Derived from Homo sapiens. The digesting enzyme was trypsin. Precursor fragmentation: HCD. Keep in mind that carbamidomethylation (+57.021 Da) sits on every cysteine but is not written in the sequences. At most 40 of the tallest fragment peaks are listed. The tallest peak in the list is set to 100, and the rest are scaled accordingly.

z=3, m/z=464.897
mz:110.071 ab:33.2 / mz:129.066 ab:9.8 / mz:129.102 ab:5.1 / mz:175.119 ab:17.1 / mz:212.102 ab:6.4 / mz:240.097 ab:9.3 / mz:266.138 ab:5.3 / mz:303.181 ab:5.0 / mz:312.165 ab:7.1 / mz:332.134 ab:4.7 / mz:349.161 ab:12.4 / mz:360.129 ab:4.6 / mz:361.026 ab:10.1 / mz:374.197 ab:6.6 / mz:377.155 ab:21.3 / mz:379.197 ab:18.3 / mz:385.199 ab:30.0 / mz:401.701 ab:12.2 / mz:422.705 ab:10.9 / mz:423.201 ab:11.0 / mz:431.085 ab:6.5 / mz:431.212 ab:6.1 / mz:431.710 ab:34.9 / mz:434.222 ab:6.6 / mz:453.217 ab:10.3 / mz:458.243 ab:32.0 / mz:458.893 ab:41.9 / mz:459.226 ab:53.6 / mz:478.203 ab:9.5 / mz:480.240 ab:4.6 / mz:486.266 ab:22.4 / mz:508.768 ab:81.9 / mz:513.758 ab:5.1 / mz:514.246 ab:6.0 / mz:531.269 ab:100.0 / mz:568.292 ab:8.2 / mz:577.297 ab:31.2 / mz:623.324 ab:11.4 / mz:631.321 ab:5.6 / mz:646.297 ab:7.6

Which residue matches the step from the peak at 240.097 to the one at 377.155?
A gap of 137.058 fits histidine (H), residue mass 137.059.

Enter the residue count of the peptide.
Number of residues: 11.

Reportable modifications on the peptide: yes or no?
Yes. Present: cyclisation to pyroglutamate on the N-terminus.

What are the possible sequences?
(pyro)-QQHTLRDPMQR
Probability: 99%

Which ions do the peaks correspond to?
[(175.119, "y1"), (531.269, "y4"), (266.138, "y4 2+"), (646.297, "y5"), (401.701, "y6 2+"), (458.243, "y7 2+"), (508.768, "y8 2+"), (577.297, "y9 2+"), (385.199, "y9 3+"), (240.097, "b2"), (377.155, "b3"), (478.203, "b4"), (374.197, "b6 2+"), (431.710, "b7 2+"), (480.240, "b8 2+"), (514.246, "y4-NH3"), (568.292, "y9-H2O 2+"), (360.129, "b3-NH3"), (422.705, "b7-H2O 2+"), (423.201, "b7-NH3 2+"), (212.102, "a2"), (349.161, "a3"), (458.893, "prec-H2O 3+"), (459.226, "prec-NH3 3+"), (486.266, "internal TLRD"), (110.071, "imm(H)")]